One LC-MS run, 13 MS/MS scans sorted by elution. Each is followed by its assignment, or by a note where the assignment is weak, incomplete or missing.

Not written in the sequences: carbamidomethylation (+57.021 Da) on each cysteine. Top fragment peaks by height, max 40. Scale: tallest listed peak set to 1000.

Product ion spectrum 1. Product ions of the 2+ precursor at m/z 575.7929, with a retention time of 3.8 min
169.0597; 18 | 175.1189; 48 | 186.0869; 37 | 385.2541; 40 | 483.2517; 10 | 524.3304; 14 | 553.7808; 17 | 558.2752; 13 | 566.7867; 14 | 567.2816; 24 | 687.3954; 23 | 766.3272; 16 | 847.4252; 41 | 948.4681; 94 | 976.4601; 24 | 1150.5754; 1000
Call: GQTCYRPLR
Confidence: fairly high
Mods: only the fixed ones
Error: -0.1 ppm
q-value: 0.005
Labelled peaks:
169.06: b2-NH3
175.12: y1
186.09: b2
385.25: y3
483.25: y7^2
524.33: y4-NH3
566.79: precursor-H2O^2
567.28: precursor-NH3^2
687.40: y5-NH3
766.33: b6
847.43: y6-NH3
948.47: y7-NH3
976.46: b8
1150.58: precursor

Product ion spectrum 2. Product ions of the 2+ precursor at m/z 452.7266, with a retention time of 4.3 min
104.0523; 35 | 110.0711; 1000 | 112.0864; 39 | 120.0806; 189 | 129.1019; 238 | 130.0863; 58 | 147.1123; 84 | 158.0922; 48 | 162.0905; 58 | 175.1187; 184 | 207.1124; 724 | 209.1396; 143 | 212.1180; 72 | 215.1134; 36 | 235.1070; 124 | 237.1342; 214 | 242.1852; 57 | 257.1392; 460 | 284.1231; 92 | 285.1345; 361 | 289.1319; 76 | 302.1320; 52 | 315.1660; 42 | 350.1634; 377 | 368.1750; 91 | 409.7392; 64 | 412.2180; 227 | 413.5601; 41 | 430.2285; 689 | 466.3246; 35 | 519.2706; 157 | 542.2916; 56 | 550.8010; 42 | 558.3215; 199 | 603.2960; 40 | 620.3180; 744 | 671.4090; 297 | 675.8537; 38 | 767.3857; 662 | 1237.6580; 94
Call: HFTGGVMR
Confidence: high
Mods: none
Error: +0.2 ppm
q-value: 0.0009
Labelled peaks:
104.05: M immonium
110.07: H immonium
112.09: R-NH3 immonium
120.08: F immonium
158.09: y1-NH3
175.12: y1
257.14: a2
285.13: b2
289.13: y2-NH3
315.17: int TGGV
368.18: b3-H2O
519.27: y5
603.30: y6-NH3
620.32: y6
767.39: y7

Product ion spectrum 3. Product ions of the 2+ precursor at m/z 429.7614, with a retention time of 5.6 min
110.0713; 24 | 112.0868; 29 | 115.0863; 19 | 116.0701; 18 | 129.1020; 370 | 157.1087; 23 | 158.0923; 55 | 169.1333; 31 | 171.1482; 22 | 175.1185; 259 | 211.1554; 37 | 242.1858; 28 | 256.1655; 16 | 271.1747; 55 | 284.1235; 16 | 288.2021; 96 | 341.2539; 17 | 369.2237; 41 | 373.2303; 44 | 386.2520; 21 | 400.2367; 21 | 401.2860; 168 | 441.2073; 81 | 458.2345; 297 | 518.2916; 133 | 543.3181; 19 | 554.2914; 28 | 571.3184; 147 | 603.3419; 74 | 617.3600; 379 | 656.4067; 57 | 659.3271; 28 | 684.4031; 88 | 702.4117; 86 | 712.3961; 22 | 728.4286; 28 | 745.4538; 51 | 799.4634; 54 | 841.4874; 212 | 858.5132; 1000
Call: RVSDILR
Confidence: high
Mods: none
Error: -0.1 ppm
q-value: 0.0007
Labelled peaks:
112.09: R-NH3 immonium
157.11: y1-H2O
158.09: y1-NH3
175.12: y1
271.17: y2-NH3
288.20: y2
401.29: y3
441.21: b4-NH3
458.23: b4
554.29: b5-NH3
571.32: b5
603.34: y5
656.41: a6
684.40: b6
702.41: y6
858.51: precursor

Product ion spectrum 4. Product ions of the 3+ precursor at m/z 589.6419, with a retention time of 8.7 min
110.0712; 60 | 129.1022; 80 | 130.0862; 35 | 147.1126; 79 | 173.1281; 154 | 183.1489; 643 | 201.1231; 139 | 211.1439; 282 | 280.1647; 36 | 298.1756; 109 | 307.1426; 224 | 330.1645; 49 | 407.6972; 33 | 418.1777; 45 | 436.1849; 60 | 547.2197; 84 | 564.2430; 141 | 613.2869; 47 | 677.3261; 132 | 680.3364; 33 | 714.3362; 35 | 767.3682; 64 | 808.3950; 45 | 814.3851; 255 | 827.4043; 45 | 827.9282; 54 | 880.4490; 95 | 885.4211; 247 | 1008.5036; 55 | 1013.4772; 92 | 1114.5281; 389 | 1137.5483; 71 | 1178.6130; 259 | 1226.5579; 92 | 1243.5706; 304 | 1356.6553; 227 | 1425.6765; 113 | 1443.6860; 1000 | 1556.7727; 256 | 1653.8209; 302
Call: IPISLETQAHIQECK
Confidence: high
Mods: only the fixed ones
Error: +0.3 ppm
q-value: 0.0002
Labelled peaks:
110.07: H immonium
129.10: y1-H2O
130.09: y1-NH3
147.11: y1
173.13: int IS-CO
183.15: a2
201.12: int IS
211.14: b2
280.16: int PIS-H2O
298.18: int PIS
307.14: y2
330.16: y5-H2O^2
407.70: y6^2
418.18: y3-H2O
436.18: y3
547.22: y4-NH3
564.24: y4
613.29: y10-H2O^2
677.33: y5
814.39: y6
885.42: y7
1013.48: y8
1114.53: y9
1243.57: y10
1356.66: y11
1425.68: y12-H2O
1443.69: y12
1556.77: y13
1653.82: y14

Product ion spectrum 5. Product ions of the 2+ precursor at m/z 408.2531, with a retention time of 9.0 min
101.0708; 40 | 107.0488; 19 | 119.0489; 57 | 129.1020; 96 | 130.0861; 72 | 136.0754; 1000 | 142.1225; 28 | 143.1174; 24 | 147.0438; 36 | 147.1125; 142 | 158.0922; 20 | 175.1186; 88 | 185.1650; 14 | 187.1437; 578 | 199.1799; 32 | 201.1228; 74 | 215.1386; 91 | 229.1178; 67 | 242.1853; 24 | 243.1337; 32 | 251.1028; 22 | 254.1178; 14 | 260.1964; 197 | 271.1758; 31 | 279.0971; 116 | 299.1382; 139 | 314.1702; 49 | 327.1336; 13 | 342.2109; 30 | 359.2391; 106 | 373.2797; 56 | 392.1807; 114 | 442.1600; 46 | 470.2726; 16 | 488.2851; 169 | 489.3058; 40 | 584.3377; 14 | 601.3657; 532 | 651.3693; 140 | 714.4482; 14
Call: TLLELAR
Confidence: low
Alternative assignments: TILELAR (low)
I/L variants: identical fragment masses.
Labelled peaks, assuming the first:
158.09: y1-NH3
175.12: y1
187.14: a2
215.14: b2
314.17: int ELA
342.21: y3-NH3
359.24: y3
470.27: y4-H2O
488.29: y4
584.34: y5-NH3
601.37: y5
714.45: y6

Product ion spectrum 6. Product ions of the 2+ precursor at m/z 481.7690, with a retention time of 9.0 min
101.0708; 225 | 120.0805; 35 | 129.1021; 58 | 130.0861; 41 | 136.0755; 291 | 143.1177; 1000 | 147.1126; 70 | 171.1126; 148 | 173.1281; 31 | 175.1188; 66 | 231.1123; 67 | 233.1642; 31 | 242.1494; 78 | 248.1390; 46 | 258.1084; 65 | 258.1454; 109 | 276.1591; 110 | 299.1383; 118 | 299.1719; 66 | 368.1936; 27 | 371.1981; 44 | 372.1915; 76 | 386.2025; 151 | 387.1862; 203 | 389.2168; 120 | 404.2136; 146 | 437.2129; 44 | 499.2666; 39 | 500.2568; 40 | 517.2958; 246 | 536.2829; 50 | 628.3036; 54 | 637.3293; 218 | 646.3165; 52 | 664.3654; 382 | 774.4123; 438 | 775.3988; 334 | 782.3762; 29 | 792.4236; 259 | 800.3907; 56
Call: GIQFLQEK
Confidence: high
Mods: none
Error: +0.2 ppm
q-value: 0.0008
Labelled peaks:
101.07: Q immonium
120.08: F immonium
129.10: y1-H2O
130.09: y1-NH3
143.12: a2
147.11: y1
171.11: b2
242.15: int IQ
258.11: int QE
258.15: y2-H2O
299.17: b3
386.20: y3-H2O
387.19: y3-NH3
389.22: int IQF
404.21: y3
517.30: y4
664.37: y5
774.41: y6-H2O
775.40: y6-NH3
792.42: y6

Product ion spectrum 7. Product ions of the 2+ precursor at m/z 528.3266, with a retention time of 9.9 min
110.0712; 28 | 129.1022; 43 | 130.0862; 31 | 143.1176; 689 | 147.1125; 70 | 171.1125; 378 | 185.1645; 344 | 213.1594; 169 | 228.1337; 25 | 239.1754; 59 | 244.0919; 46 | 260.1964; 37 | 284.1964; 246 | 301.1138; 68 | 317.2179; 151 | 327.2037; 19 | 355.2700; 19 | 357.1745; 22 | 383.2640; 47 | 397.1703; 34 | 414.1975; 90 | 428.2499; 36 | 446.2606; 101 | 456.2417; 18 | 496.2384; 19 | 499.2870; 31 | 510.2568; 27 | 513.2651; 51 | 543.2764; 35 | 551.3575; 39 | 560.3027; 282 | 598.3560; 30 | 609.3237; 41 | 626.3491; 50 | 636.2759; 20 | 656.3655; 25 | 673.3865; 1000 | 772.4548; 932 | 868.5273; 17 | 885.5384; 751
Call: AVIVLNEGIK
Confidence: high
Mods: none
Error: +0.0 ppm
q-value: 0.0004
Labelled peaks:
129.10: y1-H2O
130.09: y1-NH3
143.12: a2
147.11: y1
171.11: b2
185.16: int VI-CO
213.16: int VI
228.13: int LN
244.09: int NE
260.20: y2
284.20: b3
301.11: int NEG
317.22: y3
327.20: int VLN
355.27: a4
357.17: int LNE
383.26: b4
414.20: int LNEG
428.25: y4-H2O
446.26: y4
456.24: int VLNE
543.28: y5-NH3
560.30: y5
656.37: y6-NH3
673.39: y6
772.45: y7
885.54: y8

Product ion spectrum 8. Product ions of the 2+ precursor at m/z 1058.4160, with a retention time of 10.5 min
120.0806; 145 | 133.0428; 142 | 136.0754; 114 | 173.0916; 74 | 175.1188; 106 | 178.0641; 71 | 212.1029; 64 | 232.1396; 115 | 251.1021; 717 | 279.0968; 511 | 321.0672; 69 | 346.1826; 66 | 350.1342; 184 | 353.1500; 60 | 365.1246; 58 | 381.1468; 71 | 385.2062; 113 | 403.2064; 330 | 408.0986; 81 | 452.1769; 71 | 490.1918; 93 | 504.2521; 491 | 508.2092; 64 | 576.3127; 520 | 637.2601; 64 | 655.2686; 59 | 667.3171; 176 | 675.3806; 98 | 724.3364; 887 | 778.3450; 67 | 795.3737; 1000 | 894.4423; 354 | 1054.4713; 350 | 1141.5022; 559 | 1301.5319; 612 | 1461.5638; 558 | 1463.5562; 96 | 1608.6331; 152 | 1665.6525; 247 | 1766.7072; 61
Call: DYATGFCCSCVAGYTGNGR
Confidence: high
Mods: only the fixed ones
Error: -3.3 ppm
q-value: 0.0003
Labelled peaks:
120.08: F immonium
133.04: C(cam) immonium
136.08: Y immonium
173.09: int AT
175.12: y1
232.14: y2
251.10: a2
279.10: b2
321.07: int CC
346.18: y3
350.13: b3
365.12: int GFC
403.21: y4
408.10: int CCS
490.19: b5-H2O
504.25: y5
637.26: b6-H2O
655.27: b6
667.32: y6
724.34: y7
778.35: y8-NH3
795.37: y8
894.44: y9
1054.47: y10
1141.50: y11
1301.53: y12
1461.56: y13
1608.63: y14
1665.65: y15
1766.71: y16

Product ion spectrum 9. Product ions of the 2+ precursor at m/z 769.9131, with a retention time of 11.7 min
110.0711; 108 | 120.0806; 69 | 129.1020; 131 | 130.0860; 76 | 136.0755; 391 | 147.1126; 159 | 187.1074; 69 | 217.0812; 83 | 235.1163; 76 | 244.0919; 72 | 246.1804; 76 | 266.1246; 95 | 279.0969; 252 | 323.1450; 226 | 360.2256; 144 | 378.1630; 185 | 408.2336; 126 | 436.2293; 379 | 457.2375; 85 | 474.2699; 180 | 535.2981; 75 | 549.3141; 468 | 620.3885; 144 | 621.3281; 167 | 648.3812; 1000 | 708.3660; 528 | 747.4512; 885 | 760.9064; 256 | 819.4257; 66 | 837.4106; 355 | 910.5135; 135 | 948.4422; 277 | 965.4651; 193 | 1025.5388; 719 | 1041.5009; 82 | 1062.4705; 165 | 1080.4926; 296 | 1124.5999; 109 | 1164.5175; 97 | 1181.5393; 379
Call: HPVCLLVLGMAGSGK
Confidence: low
Labelled peaks:
110.07: H immonium
129.10: y1-H2O
130.09: y1-NH3
147.11: y1
187.11: y2-NH3
235.12: b2
760.91: precursor-H2O^2
819.43: y9

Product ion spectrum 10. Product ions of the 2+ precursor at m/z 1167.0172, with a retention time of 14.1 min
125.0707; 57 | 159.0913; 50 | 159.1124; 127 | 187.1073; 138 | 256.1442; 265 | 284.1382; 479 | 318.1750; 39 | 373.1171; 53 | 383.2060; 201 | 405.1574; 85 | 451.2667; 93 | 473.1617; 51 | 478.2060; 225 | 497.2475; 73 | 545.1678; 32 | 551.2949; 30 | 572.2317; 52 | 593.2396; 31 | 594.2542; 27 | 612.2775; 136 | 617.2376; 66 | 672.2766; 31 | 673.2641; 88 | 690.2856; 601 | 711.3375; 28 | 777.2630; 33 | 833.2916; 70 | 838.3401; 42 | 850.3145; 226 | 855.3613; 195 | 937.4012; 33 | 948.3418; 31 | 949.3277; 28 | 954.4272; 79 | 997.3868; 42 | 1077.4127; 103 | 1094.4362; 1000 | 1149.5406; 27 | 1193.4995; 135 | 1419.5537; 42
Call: SVVPWVNDQDVPFCPDCGNK
Confidence: fairly high
Mods: only the fixed ones
Error: -2.3 ppm
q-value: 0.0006
Labelled peaks:
159.09: W immonium
159.11: a2
187.11: b2
256.14: int PW-CO
284.14: int PW
318.18: y3
373.12: int CPD
383.21: int VPW
405.16: int PFC
473.16: int NDQD
478.21: y4
497.25: int PWVN
551.29: b5-H2O
593.24: y5
612.28: int PWVND
617.24: int PFCPD
672.28: y6-H2O
673.26: y6-NH3
690.29: y6
777.26: int PFCPDC
833.29: y7-NH3
850.31: y7
997.39: y8
1077.41: y9-NH3
1094.44: y9
1193.50: y10
1419.55: y12-NH3

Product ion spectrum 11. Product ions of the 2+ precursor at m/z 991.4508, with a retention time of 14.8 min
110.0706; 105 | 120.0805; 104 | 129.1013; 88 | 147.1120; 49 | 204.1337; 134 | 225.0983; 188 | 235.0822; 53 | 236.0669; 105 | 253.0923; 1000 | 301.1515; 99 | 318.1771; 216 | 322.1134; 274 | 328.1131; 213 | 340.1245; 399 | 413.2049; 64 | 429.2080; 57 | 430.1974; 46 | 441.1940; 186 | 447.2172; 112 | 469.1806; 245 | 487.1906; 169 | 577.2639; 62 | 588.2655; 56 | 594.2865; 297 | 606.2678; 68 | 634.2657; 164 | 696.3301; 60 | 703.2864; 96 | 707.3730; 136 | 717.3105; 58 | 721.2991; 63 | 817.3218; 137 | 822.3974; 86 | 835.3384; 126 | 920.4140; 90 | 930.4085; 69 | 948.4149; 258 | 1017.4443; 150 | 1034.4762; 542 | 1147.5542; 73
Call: DHSFFSNLPDDIFENGK
Confidence: high
Mods: none
Error: +0.8 ppm
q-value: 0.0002
Labelled peaks:
110.07: H immonium
120.08: F immonium
129.10: y1-H2O
147.11: y1
204.13: y2
225.10: a2
235.08: b2-H2O
253.09: b2
301.15: y3-NH3
318.18: y3
322.11: b3-H2O
328.11: int PDD
340.12: b3
429.21: y4-H2O
430.20: y4-NH3
441.19: int LPDD
447.22: y4
469.18: b4-H2O
487.19: b4
577.26: y5-NH3
588.27: int PDDIF
594.29: y5
606.27: a5
634.27: b5
703.29: b6-H2O
707.37: y6
717.31: int PDDIFE
721.30: b6
817.32: b7-H2O
822.40: y7
835.34: b7
920.41: y8-NH3
930.41: b8-H2O
948.41: b8
1017.44: y9-NH3
1034.48: y9
1147.55: y10

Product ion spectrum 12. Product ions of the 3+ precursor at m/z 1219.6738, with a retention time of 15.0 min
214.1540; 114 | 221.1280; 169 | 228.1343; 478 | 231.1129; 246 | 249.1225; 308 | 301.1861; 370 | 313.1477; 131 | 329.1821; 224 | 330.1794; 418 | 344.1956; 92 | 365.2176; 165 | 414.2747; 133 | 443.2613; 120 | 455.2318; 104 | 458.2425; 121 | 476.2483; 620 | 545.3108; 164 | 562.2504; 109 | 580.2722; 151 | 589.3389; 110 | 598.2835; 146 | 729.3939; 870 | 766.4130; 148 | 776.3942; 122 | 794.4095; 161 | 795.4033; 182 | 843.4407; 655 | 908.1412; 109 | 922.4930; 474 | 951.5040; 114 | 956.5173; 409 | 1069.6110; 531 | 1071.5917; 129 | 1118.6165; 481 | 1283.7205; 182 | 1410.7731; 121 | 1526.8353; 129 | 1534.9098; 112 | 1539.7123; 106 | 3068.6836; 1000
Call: FTVQIPPSQSTPVKPVPATTAVQNVLINPSMIGPK
Confidence: fairly high
Mods: none
Error: -0.4 ppm
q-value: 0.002
Labelled peaks:
221.13: a2
228.13: int VQ
231.11: b2-H2O
249.12: b2
301.19: y3
313.15: int PSQ
329.18: int TVQ
330.18: b3-H2O
365.22: int PVPA
414.27: y4
458.24: b4-H2O
476.25: b4
545.31: y5
589.34: b5
598.28: int PPSQST
729.39: y7
766.41: b7-NH3
843.44: y8
956.52: y9
1069.61: y10
1410.77: y13
3068.68: y30

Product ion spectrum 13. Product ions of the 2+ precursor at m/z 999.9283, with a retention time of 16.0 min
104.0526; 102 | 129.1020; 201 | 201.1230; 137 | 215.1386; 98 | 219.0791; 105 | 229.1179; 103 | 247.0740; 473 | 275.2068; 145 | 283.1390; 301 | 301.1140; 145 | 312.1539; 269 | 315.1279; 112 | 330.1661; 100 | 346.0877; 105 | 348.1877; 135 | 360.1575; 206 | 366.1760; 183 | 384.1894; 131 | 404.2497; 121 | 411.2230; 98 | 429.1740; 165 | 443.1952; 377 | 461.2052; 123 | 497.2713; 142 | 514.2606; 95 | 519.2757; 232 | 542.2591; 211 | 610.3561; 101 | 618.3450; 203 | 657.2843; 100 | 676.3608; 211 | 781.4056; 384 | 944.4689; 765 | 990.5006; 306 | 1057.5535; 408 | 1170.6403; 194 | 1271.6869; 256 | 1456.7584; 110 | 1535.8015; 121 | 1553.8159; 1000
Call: DDDEFCNIWQSLQGSGK
Confidence: fairly high
Mods: only the fixed ones
Error: -0.2 ppm
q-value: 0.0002
Labelled peaks:
129.10: y1-H2O
346.09: b3
348.19: y4
676.36: y7
990.50: y9

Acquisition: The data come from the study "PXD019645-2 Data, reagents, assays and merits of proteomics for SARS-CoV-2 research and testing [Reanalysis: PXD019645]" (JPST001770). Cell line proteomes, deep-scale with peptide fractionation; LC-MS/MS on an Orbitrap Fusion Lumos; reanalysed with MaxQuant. Digestion was done with trypsin. The instrument used was Orbitrap Fusion Lumos.